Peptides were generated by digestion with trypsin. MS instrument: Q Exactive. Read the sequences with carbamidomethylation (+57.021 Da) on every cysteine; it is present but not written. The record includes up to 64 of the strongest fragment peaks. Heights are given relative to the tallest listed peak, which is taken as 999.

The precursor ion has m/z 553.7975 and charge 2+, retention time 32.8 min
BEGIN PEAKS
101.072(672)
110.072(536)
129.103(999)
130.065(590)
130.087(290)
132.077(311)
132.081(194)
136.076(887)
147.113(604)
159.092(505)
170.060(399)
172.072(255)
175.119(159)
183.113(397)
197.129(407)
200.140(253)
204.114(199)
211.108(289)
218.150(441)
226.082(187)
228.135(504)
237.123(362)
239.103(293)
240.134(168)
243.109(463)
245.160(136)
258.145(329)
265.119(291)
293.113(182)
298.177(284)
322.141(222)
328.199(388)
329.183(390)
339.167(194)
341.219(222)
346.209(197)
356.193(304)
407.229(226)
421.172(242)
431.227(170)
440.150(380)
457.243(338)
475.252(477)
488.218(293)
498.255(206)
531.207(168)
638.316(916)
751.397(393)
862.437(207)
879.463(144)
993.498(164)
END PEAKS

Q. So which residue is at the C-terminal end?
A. Lysine, symbol K.

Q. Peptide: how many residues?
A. Residue count: 9.

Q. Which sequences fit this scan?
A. INQLYEQAK
Confidence in the match: confident, 99%

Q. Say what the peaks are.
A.
101.072 → imm(Q)
129.103 → y1-H2O
130.087 → y1-NH3
136.076 → imm(Y)
147.113 → y1
200.140 → a2
211.108 → b2-NH3
218.150 → y2
228.135 → b2
243.109 → internal-NQ
265.119 → internal-YE-CO
293.113 → internal-YE
328.199 → a3
329.183 → y3-NH3
339.167 → b3-NH3
346.209 → y3
356.193 → b3
421.172 → internal-YEQ
431.227 → y7-H2O²⁺
457.243 → y4-H2O
475.252 → y4
638.316 → y5
751.397 → y6
862.437 → y7-NH3
879.463 → y7
993.498 → y8

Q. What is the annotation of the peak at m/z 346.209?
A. m/z 346.209 is y3: the last 3 residues (QAK), charge 1+.

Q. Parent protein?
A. FERM domain containing kindlin 2 (FERMT2, A0A9L0S7S8), residues 369 to 377.

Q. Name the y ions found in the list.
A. y1, y2, y3, y4, y5, y6, y7 and y8.